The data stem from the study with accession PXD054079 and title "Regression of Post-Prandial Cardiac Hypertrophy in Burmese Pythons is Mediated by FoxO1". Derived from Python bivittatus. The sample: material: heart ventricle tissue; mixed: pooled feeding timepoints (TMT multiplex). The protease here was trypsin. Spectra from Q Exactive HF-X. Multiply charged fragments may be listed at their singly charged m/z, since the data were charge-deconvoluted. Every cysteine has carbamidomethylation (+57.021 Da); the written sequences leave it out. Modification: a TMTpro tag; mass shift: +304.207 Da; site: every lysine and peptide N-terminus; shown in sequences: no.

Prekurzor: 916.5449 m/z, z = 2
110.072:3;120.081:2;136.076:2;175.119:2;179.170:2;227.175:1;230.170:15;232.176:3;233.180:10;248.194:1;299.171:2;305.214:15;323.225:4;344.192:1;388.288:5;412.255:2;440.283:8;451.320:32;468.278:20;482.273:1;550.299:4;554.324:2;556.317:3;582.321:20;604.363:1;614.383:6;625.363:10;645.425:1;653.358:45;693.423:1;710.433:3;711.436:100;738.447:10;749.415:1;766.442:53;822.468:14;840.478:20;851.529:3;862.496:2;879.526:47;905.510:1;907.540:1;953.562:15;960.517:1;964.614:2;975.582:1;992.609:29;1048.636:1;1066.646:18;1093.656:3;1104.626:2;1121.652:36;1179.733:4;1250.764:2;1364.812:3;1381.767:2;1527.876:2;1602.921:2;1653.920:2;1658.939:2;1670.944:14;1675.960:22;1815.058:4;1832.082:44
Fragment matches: immonium Y (136.076) | internal IL (227.175) | internal NAI (299.171) | tag ion (305.214) | internal NAIL (412.255) | a1 (440.283) | y1 (451.320) | b1 (468.278) | a2 (554.324) | b2 (582.321) | y2 (614.383) | a3 (625.363) | b3 (653.358) | y3-H2O (693.423) | y3 (711.436) | a4 (738.447) | b4-NH3 (749.415) | b4 (766.442) | y4-H2O (822.468) | y4 (840.478) | a5 (851.529) | b5-NH3 (862.496) | b5 (879.526) | precursor-H2O++ (907.540) | y5 (953.562) | a6 (964.614) | b6-NH3 (975.582) | b6 (992.609) | y6-H2O (1048.636) | y6 (1066.646) | a7 (1093.656) | b7-NH3 (1104.626) | b7 (1121.652) | y7 (1179.733) | y8 (1250.764) | y9 (1364.812) | b9 (1381.767) | precursor (1832.082)
Match: YNAILLEPYK
Confidence in the match: confident, 99%
Elemental formula: C75[13C]14H140N14[15N]4O22
Monoisotopic mass: 1831.0741 Da
Intensity explained: 84%
Bond coverage: 9 of 9
Source protein: Complement C5 (C5, A0A9F5J254)
Order taken from the database: none